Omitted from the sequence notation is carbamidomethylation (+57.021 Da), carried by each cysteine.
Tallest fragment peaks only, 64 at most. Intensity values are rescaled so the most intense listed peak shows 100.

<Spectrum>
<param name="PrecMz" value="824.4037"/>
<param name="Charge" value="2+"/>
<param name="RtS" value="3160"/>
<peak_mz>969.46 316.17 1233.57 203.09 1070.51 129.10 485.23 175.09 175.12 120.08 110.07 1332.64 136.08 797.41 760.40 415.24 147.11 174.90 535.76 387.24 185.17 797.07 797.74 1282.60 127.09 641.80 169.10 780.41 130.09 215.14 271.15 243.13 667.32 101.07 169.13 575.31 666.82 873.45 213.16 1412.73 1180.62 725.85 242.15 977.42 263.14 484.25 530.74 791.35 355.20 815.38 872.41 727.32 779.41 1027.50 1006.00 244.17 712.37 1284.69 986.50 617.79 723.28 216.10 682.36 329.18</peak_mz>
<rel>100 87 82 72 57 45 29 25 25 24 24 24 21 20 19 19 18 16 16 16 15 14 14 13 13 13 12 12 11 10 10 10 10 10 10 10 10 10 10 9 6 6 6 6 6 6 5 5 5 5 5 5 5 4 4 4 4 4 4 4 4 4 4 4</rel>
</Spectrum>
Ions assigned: 175.12 -> y1 | 575.31 -> y5 | 712.37 -> y6 | 872.41 -> y7 | 969.46 -> y8 | 485.23 -> y8 2+ | 1070.51 -> y9 | 535.76 -> y9 2+ | 1233.57 -> y10 | 1332.64 -> y11 | 666.82 -> y11 2+ | 203.09 -> b2 | 316.17 -> b3 | 415.24 -> b4 | 175.09 -> a2 | 387.24 -> a4 | 185.17 -> internal LV-CO | 213.16 -> internal LV | 263.14 -> internal VY | 110.07 -> Imm-H | 136.08 -> Imm-Y | 667.32 -> y11 2+ isotope
Leading candidate: AMLVYTPCHSLAER
Est. probability: 0.99
Modified residues: only the fixed ones
Error: +1.2 ppm
From protein: Mitogen-activated protein kinase kinase kinase 1 (MAP3K1, Q13233)
Order taken from the database: A1-M2, S10-E13

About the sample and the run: Material from Homo sapiens was analysed. Sample details: material: bladder tissue; method: LC-MS/MS, Q Exactive HF. Digestion was done with trypsin. Precursor fragmentation: HCD.